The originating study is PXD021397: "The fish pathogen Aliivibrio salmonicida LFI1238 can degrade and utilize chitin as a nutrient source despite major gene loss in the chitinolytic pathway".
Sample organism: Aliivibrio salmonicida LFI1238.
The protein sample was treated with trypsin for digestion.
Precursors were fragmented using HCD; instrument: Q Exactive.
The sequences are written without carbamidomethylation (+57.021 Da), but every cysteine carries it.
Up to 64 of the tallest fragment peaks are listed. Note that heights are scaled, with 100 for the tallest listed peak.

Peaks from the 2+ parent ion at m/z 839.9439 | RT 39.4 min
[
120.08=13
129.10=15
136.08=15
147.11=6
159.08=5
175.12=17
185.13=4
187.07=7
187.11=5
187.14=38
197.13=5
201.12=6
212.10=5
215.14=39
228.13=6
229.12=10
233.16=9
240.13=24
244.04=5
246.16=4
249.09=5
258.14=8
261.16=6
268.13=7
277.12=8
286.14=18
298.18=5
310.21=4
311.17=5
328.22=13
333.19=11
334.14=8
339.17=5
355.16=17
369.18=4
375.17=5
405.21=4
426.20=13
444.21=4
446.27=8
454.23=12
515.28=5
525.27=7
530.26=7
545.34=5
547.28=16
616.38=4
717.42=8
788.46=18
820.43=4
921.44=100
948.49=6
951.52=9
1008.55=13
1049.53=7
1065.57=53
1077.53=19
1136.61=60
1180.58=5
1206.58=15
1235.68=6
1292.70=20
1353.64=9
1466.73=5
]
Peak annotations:
136.08,imm(Y)
159.08,b_2
175.12,y_1
228.13,int(GVA)
240.13,b_3-H2O
246.16,y_2
258.14,b_3
268.13,int(VEG-H2O)
286.14,int(VEG)
333.19,y_3
369.18,b_4-H2O
426.20,b_5-H2O
444.21,b_5
446.27,y_4
525.27,b_6-H2O
545.34,y_5
616.38,y_6
717.42,y_7
788.46,y_8
951.52,y_9
1008.55,y_10
1065.57,y_11
1136.61,y_12
1235.68,y_13
1292.70,y_14
Possible peptides:
- ASVEGVAGGYATAVLSAR, very strong, 99%
PTMs: none
Elemental formula: C72H119N21O25
Intensity explained: 43%
Cleavages seen: 16 of 17
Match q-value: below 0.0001
Source protein: Type IV pilus, prepilin-like protein (MSHB) (mshB, B6EM79)
Species: Aliivibrio salmonicida
Observed mass: 1677.873 Da
Order not fixed by the main ion series: A1-S2